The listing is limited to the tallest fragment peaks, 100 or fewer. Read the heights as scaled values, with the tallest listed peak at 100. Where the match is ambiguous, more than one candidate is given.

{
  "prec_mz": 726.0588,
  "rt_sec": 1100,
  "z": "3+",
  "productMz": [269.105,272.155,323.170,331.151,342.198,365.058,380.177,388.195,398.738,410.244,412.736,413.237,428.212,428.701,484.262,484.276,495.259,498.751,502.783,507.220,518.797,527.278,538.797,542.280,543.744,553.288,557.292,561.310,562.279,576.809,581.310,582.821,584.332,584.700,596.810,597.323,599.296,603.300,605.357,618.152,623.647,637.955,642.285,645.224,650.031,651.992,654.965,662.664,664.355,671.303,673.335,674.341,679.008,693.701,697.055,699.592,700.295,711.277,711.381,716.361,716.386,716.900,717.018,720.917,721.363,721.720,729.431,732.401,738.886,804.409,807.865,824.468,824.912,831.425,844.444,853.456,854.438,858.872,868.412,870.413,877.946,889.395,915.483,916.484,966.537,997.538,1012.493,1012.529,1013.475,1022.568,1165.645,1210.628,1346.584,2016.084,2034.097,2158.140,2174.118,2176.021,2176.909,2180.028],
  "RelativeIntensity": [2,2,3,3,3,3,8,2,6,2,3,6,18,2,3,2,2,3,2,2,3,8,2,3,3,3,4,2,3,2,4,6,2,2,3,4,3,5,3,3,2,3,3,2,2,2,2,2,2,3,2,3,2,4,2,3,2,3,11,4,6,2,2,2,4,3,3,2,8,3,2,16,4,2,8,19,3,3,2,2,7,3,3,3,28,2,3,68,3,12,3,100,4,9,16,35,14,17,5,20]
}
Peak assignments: y4 603.300, y5 +I 716.386, y6 +Q 844.444, y7 +A 915.483, y8 +P 1012.529, y9(2+) +T 557.292, y10 +P 1210.628, y18 2034.097, b9 853.456, b10 +I 966.537, b12(2+) +PT 582.821, y10-18(2+) 596.810, y18-18 2016.084, PTPAQ internal 495.259, y7 iso1 916.484
Peptide call: AAPPKPYGAIPTPAQINWQR
Match probability: 90%
Chemical formula: C101H154N28O26
Calculated mass: 2175.1589 Da
Mass error: -2.0 ppm
Explained intensity: 43%
Protein: alpha-L-fucosidase (Amuc_0392, B2UNB9)
Residues: 40-59
Taxon: Akkermansia muciniphila
Precursor neutral mass: 2175.155 Da
Order taken from the database: P3-A9, N17-R20

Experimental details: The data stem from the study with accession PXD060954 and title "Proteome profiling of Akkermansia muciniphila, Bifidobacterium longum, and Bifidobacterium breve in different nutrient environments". Biological source: Akkermansia muciniphila ATCC BAA-835. The sample: strain: ATCC BAA-835; treatment: monoculture; medium: BHI base medium; material: cell pellet; time: 24 h. The proteins had been digested by trypsin. MS instrument: timsTOF Pro.